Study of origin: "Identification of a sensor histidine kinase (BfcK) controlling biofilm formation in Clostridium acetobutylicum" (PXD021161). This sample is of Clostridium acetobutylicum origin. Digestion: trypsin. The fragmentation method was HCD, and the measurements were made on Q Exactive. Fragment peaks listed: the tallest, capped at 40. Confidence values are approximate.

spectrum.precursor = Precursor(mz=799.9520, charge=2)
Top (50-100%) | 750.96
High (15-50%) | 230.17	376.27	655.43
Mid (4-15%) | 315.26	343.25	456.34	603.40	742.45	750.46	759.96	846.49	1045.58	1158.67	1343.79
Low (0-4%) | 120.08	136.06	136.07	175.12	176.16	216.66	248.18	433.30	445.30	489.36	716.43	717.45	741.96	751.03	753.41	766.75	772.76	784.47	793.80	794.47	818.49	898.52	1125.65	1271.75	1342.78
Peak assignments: y1 (376.27) | y4 (753.41) | b1 (343.25) | b2 (456.34) | b3 (603.40) | b4 (717.45) | b5 (846.49) | y2-H3PO4 (445.30) | y4-H3PO4 (655.43) | y5-H3PO4 (784.47) | y6-H3PO4 (898.52) | y7-H3PO4 (1045.58) | y8-H3PO4 (1158.67) | b8-H3PO4 (1125.65) | a1 (315.26) | a5 (818.49) | precursor-H3PO4^2+ (750.96) | imm(F) (120.08) | whole tag (230.17)
Possible peptides:
  (tmt)-IIFNEPIS(ph)K(tmt) (0.99)
Mods: a TMT 6/10/11-plex tag on the N-terminus, phosphorylation on S8 and a TMT 6/10/11-plex tag on K9 | Molecular formula: C66[13C]8H122N13[15N]2O21P | Cleavages seen: 6 of 8 | Protein: Cyclopropane fatty acid synthase (cfa, Q97KP0) | Taxon: Clostridium acetobutylicum | Measured neutral mass: 1597.889 Da